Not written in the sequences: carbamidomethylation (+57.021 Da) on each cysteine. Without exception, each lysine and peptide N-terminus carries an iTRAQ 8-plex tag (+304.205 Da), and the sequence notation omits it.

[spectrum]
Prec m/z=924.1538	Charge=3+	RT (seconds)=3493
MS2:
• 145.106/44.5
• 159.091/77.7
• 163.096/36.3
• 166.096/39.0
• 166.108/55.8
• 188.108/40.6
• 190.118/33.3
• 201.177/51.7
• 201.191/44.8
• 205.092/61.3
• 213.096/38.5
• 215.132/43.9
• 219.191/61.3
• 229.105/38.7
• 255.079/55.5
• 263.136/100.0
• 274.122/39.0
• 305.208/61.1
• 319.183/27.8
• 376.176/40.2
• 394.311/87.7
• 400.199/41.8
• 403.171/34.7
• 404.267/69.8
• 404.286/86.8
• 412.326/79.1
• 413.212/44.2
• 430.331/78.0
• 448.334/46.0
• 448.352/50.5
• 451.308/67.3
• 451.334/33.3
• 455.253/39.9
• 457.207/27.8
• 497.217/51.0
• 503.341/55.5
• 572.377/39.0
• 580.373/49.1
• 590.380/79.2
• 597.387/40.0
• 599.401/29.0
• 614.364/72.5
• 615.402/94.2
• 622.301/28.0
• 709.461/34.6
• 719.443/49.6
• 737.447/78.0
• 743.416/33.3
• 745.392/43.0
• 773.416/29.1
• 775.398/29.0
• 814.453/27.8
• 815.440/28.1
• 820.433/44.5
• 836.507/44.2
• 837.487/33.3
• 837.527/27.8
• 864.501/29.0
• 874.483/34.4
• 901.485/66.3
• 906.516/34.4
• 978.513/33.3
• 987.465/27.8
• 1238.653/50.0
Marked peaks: y1+ +K (451.308); y2+ +Y (614.364); y4+ +EA (814.453); y5+ +S (901.485); b1+ +V (404.286); b2+ +V (503.341); b3+ +S (590.380); b4+ +F (737.447); b5+ +V (836.507); b8+ +SWE (1238.653); b3-H2O+ (572.377); b4-H2O+ (719.443); immonium W (159.091); tag ion (305.208)
ID: VVSFVSWELFNEQSEAYK
Match confidence: probable, 90%
Monoisotopic mass: 2769.4475 Da
Error: -2.9 ppm
Precursor neutral mass: 2769.440 Da
Order not fixed by the main ion series: S6-E8, L9-Q13, E15-A16

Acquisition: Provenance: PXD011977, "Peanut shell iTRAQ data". Source organism: Arachis hypogaea. Recorded for this sample: run type: fraction series; material: shell; extract: high-pH reversed-phase peptide fraction; itraq channels: mixed treatment conditions. The protease used was trypsin. Acquired on TripleTOF 5600.